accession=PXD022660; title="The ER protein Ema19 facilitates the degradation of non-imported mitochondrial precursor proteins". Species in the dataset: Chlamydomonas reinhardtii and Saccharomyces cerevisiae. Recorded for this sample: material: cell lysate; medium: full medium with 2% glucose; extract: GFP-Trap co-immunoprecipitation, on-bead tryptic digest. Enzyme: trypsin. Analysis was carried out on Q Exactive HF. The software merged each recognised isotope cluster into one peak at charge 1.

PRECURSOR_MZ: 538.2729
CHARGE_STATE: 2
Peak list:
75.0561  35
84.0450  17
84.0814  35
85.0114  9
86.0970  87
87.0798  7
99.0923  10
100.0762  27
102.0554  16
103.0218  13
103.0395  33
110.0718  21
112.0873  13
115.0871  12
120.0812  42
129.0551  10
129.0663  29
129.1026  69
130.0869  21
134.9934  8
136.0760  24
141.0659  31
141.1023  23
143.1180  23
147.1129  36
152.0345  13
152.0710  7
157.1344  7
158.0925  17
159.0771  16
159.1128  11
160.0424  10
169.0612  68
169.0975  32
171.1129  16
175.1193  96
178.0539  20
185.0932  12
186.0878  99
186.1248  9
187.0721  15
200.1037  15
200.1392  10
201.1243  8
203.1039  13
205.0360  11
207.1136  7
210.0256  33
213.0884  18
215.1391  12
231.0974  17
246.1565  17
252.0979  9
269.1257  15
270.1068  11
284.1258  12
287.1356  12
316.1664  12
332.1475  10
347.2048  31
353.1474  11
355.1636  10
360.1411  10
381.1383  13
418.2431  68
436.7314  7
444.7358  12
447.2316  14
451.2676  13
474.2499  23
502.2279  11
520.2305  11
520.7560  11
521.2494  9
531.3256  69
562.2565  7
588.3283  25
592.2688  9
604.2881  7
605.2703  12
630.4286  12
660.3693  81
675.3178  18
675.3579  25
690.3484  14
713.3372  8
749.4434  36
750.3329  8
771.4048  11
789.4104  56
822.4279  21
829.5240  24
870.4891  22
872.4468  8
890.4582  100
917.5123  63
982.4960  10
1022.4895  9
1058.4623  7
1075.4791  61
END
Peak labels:
* 175.12 = y1
* 246.16 = y2
* 347.20 = y3
* 418.24 = y4
* 531.33 = y5
* 660.37 = y6
* 789.41 = y7
* 890.46 = y8
* 186.09 = b2
* 287.14 = b3
* 771.40 = y7-H2O
* 872.45 = y8-H2O
* 436.73 = y8-H2O^2+
* 169.06 = b2-NH3
* 269.13 = b3-H2O
* 270.11 = b3-NH3
* 158.09 = a2
* 360.14 = internal-TEE
* 84.05 = E-H2O immonium
* 86.10 = L/I immonium
* 102.06 = E immonium
* 112.09 = R-NH3 immonium
Ranking:
1. GQTEELATAR (prob. 99%)
Chemical formula: C43H74N14O18
Share of listed intensity explained: 39%
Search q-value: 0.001
Taxon: Saccharomyces cerevisiae
Specificity: one end was not made by the enzyme
Stretches of unproven order: G1-Q2